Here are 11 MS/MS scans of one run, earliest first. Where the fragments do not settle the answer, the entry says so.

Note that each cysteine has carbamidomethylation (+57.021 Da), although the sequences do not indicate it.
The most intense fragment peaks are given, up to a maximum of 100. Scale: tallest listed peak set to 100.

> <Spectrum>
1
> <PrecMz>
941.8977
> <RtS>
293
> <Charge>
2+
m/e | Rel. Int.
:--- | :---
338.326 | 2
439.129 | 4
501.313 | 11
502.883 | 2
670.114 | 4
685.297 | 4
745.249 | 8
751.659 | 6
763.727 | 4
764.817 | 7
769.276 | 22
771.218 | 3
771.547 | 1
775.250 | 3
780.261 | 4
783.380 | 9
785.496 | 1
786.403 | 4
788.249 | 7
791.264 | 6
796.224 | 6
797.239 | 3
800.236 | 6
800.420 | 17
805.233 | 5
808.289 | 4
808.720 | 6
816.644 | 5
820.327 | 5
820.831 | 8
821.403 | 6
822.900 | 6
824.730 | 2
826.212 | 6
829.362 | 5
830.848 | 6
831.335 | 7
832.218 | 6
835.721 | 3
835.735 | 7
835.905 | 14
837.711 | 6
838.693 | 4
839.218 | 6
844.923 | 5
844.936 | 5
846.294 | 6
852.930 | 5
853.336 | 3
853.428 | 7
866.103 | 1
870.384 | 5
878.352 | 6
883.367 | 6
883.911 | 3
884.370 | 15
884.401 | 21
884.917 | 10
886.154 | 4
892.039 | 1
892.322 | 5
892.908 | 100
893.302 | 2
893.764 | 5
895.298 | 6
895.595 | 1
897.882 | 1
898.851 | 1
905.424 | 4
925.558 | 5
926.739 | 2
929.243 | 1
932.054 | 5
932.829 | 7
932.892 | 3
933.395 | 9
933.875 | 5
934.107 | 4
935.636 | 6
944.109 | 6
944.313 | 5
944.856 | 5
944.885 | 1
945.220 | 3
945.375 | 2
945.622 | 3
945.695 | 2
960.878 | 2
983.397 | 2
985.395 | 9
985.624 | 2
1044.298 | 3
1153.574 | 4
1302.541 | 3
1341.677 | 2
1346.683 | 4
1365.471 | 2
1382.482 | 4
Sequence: DRS[Phospho]PHRSS[Phospho]PSDTRPK [75%]; DRS[Phospho]PHRS[Phospho]SPSDTRPK [10%]
Source protein: PHD finger protein 6 (PHF6, Q8IWS0)
Observed mass: 1881.781 Da
Identified fragments for the leading candidate:
  439.129 b3
  501.313 y4
  800.420 y7
  820.327 b13(2+)
  820.831 b13(2+) 13C
  829.362 b6
  884.401 y14(2+)
  892.908 prec-98(2+)
  932.892 prec-18(2+)
  933.395 prec-17(2+)
  985.395 b8-98
  1346.683 y12-98
  1365.471 b11-17
  1382.482 b11

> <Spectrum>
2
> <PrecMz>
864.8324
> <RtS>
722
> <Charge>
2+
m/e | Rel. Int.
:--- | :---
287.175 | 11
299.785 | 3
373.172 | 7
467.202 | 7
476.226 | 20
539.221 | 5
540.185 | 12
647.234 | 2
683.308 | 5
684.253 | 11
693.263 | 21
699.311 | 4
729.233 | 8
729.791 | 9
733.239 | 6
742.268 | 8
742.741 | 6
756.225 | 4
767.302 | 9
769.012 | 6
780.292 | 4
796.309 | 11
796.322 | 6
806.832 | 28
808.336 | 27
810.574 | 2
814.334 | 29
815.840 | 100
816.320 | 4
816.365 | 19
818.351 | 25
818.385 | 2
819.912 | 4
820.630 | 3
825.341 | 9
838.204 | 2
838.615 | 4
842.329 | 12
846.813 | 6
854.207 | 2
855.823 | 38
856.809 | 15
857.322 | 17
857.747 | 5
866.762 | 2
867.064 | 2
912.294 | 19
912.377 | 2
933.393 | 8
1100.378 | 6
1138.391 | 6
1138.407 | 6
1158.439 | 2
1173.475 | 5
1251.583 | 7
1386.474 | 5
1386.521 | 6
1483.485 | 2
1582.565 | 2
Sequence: ESRQES[Phospho]DPEDDDVK [70%]; ES[Phospho]RQESDPEDDDVK [20%]
Source protein: Pinin (PNN, Q9H307)
Observed mass: 1727.650 Da
Identified fragments for the leading candidate:
  476.226 y4
  693.263 b12-98(2+)
  699.311 b6-98
  733.239 b12-18(2+)
  814.334 b7-98
  815.840 prec-98(2+)
  855.823 prec-18(2+)
  912.294 b7
  1138.407 b9
  1483.485 b12
  1582.565 b13

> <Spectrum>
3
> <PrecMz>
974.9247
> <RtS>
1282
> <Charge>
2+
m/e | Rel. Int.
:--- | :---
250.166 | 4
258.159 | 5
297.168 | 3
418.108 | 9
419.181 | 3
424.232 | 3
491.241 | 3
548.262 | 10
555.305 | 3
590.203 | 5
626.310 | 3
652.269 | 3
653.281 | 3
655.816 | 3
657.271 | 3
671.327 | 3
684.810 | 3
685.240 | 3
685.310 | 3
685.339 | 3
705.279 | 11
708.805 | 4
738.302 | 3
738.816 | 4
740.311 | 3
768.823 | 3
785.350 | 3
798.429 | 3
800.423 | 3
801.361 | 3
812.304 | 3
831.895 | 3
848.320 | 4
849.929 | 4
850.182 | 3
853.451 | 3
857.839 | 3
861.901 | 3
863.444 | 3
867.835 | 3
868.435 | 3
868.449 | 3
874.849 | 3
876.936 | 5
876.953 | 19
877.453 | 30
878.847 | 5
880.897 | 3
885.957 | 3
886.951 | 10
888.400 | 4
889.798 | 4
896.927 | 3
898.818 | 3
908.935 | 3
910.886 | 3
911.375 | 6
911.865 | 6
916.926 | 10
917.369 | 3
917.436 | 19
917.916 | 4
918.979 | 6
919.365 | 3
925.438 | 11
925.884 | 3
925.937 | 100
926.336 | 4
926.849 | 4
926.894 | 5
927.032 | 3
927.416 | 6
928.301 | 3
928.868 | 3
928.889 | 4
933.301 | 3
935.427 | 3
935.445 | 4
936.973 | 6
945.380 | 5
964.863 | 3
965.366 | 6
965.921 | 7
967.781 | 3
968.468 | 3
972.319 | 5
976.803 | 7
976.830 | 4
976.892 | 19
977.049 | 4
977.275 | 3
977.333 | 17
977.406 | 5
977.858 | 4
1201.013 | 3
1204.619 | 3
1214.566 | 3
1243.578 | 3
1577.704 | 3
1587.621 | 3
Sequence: TRSRS[Phospho]PES[Phospho]QVIGENTK [15%]; T[Phospho]RSRSPES[Phospho]QVIGENTK [10%]; TRS[Phospho]RS[Phospho]PESQVIGENTK [10%]; TRS[Phospho]RSPES[Phospho]QVIGENTK [10%]
Observed mass: 1947.835 Da
Identified fragments for the leading candidate:
  258.159 b2
  491.241 y4
  548.262 y5
  925.937 prec-98(2+)
  965.921 prec-18(2+)
  1587.621 y13-17

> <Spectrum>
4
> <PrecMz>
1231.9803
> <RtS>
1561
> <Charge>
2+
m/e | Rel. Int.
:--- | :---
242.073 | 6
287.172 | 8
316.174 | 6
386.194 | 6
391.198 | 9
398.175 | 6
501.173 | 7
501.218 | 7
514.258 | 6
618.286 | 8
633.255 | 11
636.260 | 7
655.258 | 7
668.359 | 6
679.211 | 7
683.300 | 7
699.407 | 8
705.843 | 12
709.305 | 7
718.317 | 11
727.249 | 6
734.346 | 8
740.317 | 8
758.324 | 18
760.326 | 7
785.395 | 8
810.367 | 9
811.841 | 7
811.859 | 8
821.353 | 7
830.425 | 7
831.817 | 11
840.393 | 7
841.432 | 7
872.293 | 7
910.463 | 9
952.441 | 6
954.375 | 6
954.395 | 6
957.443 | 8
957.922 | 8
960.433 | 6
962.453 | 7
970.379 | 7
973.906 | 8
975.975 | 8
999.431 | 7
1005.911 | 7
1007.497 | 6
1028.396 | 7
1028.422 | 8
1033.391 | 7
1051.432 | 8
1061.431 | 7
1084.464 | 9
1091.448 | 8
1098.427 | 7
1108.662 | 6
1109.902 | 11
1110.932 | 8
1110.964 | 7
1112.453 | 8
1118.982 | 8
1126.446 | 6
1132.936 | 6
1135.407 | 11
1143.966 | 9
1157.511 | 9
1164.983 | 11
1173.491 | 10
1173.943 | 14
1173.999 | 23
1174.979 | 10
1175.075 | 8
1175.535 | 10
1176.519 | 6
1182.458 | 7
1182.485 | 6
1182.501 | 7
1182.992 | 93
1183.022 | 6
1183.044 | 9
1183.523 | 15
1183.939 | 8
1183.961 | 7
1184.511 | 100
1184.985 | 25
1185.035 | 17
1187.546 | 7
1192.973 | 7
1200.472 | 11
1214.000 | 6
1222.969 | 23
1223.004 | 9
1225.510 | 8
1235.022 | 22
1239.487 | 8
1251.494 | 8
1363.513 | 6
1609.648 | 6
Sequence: ELDREDKAS[Phospho]DDEMMTPESER [80%]; ELDREDKASDDEMMT[Phospho]PESER [10%]
Source protein: Zinc finger and BTB domain-containing protein 18 (ZBTB18, Q99592)
Observed mass: 2461.946 Da
Identified fragments for the leading candidate:
  391.198 y3
  514.258 b4
  740.317 b6-18
  758.324 b6
  1028.396 b17-17(2+)
  1091.448 y9-18
  1110.932 y18(2+)
  1182.992 prec-98(2+)
  1222.969 prec-18(2+)
  1239.487 b10

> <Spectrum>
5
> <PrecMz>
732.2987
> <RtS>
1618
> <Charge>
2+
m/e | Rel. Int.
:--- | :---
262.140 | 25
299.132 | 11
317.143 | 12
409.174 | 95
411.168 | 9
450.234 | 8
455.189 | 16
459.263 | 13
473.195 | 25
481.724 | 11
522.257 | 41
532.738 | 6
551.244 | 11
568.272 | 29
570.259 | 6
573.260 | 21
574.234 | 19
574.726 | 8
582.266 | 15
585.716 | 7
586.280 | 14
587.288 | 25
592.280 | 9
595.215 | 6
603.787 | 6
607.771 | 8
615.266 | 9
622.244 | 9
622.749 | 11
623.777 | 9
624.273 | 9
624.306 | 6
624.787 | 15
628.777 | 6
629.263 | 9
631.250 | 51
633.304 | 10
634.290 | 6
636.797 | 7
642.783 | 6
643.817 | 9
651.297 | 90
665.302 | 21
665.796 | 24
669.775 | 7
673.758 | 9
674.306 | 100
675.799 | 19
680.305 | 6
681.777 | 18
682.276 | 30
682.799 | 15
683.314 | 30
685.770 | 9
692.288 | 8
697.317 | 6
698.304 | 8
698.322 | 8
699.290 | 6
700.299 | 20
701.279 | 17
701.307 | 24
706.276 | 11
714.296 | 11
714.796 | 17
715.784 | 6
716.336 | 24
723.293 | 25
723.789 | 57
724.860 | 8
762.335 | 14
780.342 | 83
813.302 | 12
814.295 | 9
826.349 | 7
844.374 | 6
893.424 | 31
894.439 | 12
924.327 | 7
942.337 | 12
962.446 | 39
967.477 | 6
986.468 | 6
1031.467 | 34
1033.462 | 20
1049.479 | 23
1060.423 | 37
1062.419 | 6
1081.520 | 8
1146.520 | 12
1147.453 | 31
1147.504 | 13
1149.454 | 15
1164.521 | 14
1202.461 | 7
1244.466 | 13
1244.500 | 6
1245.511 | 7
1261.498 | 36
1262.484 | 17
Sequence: TTNSS[Phospho]LEEIM[Oxidation]DK [98%]
Formula: C55H95N14O28PS
Calculated mass: 1462.5899 Da
Error: -4.8 ppm
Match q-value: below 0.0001
Source protein: Intermembrane lipid transfer protein VPS13C (VPS13C, Q709C8)
Observed mass: 1462.583 Da
Order not fixed by the main ion series: D11-K12
Identified fragments:
  262.140 y2
  299.132 b3-18
  317.143 b3
  409.174 y3
  473.195 b5-98
  481.724 y8-98(2+)
  522.257 y4
  574.234 y9(2+)
  582.266 y10-98(2+)
  586.280 b6-98
  622.244 y10-18(2+)
  622.749 y10-18(2+) 13C
  631.250 y10(2+)
  651.297 y5
  681.777 y11(2+)
  683.314 prec-98(2+)
  700.299 prec-64(2+)
  723.293 prec-18(2+)
  723.789 prec-17(2+)
  762.335 y6-18
  780.342 y6
  813.302 b7
  844.374 b8-98
  893.424 y7
  924.327 b8-18
  942.337 b8
  962.446 y8-98
  1049.479 y9-98
  1060.423 y8
  1147.453 y9
  1202.461 b10
  1244.466 y10-17
  1261.498 y10

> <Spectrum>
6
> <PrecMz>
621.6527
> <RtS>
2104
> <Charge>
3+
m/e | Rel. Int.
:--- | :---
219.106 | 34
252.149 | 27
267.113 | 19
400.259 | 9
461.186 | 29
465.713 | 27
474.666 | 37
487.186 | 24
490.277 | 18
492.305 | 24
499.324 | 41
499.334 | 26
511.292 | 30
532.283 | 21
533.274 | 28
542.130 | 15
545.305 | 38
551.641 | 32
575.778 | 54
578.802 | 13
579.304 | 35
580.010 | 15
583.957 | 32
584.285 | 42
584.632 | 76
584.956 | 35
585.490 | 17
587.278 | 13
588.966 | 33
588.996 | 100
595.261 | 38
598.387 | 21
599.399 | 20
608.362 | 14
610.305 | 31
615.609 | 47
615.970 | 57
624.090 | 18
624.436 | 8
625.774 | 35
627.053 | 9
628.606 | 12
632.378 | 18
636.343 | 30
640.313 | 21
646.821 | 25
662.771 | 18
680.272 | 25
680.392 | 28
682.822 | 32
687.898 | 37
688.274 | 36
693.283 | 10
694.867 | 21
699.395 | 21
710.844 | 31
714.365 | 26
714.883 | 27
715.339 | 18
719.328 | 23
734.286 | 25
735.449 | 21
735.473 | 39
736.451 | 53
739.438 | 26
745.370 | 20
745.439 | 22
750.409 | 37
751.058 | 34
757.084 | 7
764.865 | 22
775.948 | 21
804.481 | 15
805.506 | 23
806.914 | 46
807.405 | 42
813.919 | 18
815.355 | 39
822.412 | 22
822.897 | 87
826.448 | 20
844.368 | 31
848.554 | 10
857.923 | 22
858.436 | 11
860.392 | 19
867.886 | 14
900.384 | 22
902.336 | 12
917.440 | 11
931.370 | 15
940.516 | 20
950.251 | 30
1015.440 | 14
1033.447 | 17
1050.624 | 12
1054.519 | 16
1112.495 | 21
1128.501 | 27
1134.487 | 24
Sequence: LHS[Phospho]APNLSDLHVVRPK [90%]
Formula: C79H132N25O25P
Calculated mass: 1861.9564 Da
Error: -10.8 ppm
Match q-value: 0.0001
Source protein: Serine/threonine-protein kinase ULK1 (ULK1, O75385)
Observed mass: 1861.936 Da
Order not fixed by the main ion series: L1-H2, S3-A4, P5-L7, H11-V12, V13-K16
Identified fragments:
  499.334 y4
  588.996 prec-98(3+)
  682.822 b12(2+)
  687.898 y12(2+)
  735.473 y6
  806.914 y14(2+)
  826.448 y15-98(2+)
  848.554 y7
  900.384 b8
  917.440 b9-98
  1015.440 b9
  1050.624 y9
  1128.501 b10

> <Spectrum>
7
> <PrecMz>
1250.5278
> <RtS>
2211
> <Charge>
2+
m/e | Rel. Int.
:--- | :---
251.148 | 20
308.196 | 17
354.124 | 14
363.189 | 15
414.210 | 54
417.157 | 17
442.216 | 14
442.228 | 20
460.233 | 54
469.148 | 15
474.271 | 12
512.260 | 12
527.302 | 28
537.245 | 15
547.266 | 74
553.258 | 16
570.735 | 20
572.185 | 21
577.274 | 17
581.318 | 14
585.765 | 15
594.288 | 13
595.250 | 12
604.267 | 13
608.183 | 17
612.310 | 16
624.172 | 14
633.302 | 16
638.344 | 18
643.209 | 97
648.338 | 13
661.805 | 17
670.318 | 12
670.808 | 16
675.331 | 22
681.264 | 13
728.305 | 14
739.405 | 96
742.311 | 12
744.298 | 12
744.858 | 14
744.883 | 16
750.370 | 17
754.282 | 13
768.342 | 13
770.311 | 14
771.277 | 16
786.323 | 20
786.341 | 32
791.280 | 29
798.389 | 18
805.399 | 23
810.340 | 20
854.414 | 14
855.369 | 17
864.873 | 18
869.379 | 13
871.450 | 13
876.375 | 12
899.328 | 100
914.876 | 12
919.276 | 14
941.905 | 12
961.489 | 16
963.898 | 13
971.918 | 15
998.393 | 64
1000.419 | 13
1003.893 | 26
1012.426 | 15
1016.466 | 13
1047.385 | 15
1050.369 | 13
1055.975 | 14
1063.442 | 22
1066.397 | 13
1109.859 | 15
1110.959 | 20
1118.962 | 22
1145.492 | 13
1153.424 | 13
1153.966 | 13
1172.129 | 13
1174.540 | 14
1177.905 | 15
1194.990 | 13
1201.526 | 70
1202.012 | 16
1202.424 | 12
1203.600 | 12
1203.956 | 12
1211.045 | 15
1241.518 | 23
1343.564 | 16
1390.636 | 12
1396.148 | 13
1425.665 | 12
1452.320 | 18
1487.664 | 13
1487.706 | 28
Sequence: QGADREES[Phospho]PMTGVCVQQSPVASS [80%]; QGADREESPMT[Phospho]GVCVQQSPVASS [10%]
Source protein: Dual specificity tyrosine-phosphorylation-regulated kinase 1A (DYRK1A, Q13627)
Observed mass: 2499.041 Da
Identified fragments for the leading candidate:
  363.189 y4
  442.228 y5-18
  460.233 y5
  547.266 y6
  670.808 b13-98(2+)
  675.331 y7
  768.342 b7-18
  786.341 b7
  791.280 b14-17(2+)
  855.369 b8-98
  971.918 b18-98(2+)
  1050.369 b9
  1118.962 b20(2+)
  1145.492 b21-18(2+)
  1201.526 prec-98(2+)
  1241.518 prec-18(2+)

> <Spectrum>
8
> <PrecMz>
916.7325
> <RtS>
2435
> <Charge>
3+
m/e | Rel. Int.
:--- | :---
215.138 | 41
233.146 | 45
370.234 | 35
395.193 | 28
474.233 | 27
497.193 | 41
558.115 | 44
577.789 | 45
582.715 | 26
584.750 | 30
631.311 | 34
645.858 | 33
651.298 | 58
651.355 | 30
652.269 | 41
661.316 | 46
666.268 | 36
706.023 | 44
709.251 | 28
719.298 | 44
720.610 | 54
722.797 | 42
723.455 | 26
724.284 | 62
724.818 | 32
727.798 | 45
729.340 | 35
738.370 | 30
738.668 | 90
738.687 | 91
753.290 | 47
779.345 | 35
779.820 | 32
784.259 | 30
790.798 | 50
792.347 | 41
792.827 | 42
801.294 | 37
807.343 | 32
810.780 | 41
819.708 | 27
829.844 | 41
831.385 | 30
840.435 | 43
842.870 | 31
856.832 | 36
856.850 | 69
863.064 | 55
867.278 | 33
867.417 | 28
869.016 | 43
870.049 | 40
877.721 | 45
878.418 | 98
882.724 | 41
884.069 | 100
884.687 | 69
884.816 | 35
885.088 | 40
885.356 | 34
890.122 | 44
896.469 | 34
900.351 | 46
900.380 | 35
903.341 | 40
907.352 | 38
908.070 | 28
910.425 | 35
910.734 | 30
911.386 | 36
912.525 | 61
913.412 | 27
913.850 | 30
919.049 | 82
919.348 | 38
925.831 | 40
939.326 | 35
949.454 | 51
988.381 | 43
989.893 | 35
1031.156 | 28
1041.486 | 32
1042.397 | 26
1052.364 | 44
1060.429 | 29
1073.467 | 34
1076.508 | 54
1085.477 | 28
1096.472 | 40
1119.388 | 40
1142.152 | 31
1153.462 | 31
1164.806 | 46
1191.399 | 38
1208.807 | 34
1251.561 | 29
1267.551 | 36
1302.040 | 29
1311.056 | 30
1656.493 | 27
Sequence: KS[Phospho]EDSLLRNSDEEESASESELWK [35%]; KSEDS[Phospho]LLRNSDEEESASESELWK [15%]; KSEDSLLRNS[Phospho]DEEESASESELWK [10%]
Observed mass: 2747.176 Da
Identified fragments for the leading candidate:
  719.298 b12-17(2+)
  727.798 b12(2+)
  792.347 b13(2+)
  856.850 b14(2+)
  878.418 y7
  884.069 prec-98(3+)
  900.380 b15(2+)
  910.734 prec-18(3+)
  949.454 y8
  1302.040 y22-17(2+)

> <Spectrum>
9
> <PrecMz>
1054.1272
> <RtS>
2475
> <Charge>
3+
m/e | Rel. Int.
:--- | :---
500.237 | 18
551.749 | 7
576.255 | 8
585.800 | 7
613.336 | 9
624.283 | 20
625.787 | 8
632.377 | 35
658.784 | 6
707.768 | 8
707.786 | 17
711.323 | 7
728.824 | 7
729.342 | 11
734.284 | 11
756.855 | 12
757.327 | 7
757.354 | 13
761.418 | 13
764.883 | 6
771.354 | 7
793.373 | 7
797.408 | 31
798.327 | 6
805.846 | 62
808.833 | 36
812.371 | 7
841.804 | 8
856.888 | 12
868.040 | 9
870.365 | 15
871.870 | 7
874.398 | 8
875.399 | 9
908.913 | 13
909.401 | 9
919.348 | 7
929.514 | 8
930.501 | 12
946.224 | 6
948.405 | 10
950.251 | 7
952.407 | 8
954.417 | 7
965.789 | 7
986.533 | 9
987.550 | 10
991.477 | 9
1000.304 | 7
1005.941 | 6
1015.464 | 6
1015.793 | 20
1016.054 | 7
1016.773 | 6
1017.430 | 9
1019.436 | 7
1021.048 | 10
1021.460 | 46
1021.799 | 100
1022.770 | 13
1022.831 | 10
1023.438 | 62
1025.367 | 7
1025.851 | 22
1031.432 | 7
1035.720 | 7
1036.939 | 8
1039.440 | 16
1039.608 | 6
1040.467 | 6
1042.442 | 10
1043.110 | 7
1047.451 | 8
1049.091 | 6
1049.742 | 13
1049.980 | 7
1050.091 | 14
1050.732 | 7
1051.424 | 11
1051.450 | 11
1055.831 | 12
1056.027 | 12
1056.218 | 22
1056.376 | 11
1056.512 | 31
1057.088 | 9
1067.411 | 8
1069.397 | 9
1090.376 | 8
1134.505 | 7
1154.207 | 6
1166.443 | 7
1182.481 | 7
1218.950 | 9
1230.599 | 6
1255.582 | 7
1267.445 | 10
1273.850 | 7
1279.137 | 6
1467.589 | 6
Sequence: SLGYHGSSYSPEGVEPVS[Phospho]PVSS[Phospho]PSLTHDK [80%]; SLGYHGSSYSPEGVEPVS[Phospho]PVS[Phospho]SPSLTHDK [15%]
Source protein: Nuclear receptor corepressor 2 (NCOR2, Q9Y618)
Observed mass: 3159.360 Da
Identified fragments for the leading candidate:
  500.237 y4
  613.336 y5
  624.283 y11(2+)
  707.786 y12(2+)
  711.323 b14(2+)
  756.855 y14-98(2+)
  757.327 y13(2+)
  757.354 y14-98(2+) 13C
  771.354 b8-18
  797.408 y7
  805.846 y14(2+)
  870.365 y15(2+)
  948.405 y17(2+)
  952.407 b9
  1005.941 b19(2+)
  1021.460 prec-98(3+)
  1021.799 prec-98(3+) 13C
  1039.440 b10
  1049.980 b21-98(2+)
  1051.450 y9
  1182.481 b22(2+)

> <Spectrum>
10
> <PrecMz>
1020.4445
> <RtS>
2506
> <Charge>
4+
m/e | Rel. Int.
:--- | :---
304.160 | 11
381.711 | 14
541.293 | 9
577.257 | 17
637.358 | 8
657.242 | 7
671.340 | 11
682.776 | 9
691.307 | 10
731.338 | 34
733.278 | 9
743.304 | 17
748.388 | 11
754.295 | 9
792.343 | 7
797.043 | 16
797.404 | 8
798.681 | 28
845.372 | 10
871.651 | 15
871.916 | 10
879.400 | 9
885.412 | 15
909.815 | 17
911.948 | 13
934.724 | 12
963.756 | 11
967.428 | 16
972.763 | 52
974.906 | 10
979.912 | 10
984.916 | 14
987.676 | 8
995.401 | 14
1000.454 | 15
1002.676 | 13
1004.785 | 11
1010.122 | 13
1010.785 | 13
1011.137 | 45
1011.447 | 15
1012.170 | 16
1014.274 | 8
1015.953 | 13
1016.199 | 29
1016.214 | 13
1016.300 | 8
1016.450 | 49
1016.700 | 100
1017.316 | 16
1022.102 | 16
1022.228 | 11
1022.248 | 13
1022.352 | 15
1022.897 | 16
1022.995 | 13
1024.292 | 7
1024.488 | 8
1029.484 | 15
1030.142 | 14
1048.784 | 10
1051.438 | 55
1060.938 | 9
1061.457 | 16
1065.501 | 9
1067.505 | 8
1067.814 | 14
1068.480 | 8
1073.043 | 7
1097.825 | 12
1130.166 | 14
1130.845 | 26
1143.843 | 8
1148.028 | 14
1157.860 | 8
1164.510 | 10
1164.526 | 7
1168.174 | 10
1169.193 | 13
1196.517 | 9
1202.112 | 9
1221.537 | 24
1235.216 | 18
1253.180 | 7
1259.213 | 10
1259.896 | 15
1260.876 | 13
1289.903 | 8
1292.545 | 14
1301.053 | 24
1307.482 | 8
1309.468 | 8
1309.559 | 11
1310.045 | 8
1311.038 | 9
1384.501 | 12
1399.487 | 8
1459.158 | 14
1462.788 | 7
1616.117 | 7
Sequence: EDSCHRLS[Phospho]PVKGEFHQEFQPEPSLLGDSTNSGEER [75%]; EDS[Phospho]CHRLSPVKGEFHQEFQPEPSLLGDSTNSGEER [10%]
Source protein: Leucine-rich repeat and calponin homology domain-containing protein 1 (LRCH1, Q9Y2L9)
Observed mass: 4077.749 Da
Identified fragments for the leading candidate:
  304.160 y2
  577.257 y5
  691.307 y6
  731.338 y14(2+)
  792.343 y7
  934.724 b23(3+)
  1010.122 b25(3+)
  1015.953 prec-18(4+)
  1016.199 prec-17(4+)
  1016.450 prec-17(4+) 13C
  1016.700 prec-17(4+) 13C2
  1051.438 y10
  1130.166 b29(3+)
  1164.510 y11
  1168.174 b30(3+)
  1196.517 b19(2+)
  1259.213 b33(3+)
  1301.053 b21-17(2+)
  1309.559 b21(2+)
  1459.158 y26(2+)

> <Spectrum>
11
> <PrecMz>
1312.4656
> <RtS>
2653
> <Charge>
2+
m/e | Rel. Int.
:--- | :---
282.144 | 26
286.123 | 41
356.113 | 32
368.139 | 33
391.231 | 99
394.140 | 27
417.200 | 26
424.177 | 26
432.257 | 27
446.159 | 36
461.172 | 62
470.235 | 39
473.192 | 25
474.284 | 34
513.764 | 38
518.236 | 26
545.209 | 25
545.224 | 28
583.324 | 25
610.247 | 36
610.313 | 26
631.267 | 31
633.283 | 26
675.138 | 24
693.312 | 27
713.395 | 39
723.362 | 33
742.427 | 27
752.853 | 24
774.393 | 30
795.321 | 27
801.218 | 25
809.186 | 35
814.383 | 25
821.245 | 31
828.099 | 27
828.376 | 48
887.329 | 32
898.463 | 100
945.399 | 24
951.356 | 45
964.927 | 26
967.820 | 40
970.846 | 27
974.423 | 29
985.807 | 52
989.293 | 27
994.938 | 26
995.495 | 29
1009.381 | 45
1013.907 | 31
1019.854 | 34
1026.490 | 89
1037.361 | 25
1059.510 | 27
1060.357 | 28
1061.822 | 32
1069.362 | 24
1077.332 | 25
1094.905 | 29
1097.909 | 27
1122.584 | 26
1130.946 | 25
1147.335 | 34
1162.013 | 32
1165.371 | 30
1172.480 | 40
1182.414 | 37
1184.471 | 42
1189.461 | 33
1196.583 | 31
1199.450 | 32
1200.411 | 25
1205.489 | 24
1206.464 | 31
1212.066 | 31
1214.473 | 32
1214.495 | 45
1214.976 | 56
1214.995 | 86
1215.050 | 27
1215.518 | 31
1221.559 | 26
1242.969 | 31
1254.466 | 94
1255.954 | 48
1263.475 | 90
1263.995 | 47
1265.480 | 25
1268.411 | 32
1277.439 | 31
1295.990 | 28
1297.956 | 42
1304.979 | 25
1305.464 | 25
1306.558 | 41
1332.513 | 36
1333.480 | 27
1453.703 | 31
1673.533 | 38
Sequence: AVSGYQSHDDSSDNS[Phospho]ECS[Phospho]FPFK [15%]; AVSGYQSHDDSS[Phospho]DNSECS[Phospho]FPFK [10%]; AVSGYQSHDDS[Phospho]SDNSECS[Phospho]FPFK [10%]; AVSGYQSHDDS[Phospho]S[Phospho]DNSECSFPFK [5%]
Observed mass: 2622.917 Da
Identified fragments for the leading candidate:
  391.231 y3
  693.312 b7
  945.399 b9
  1263.475 prec-98(2+)
  1332.513 b13-17

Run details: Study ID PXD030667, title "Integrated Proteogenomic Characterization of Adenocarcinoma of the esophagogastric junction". The origin of the sample is Homo sapiens. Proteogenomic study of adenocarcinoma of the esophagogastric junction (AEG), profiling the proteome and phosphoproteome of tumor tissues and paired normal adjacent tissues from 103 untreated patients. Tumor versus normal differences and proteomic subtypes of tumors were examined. Digest: trypsin. MS/MS acquired on autoflex.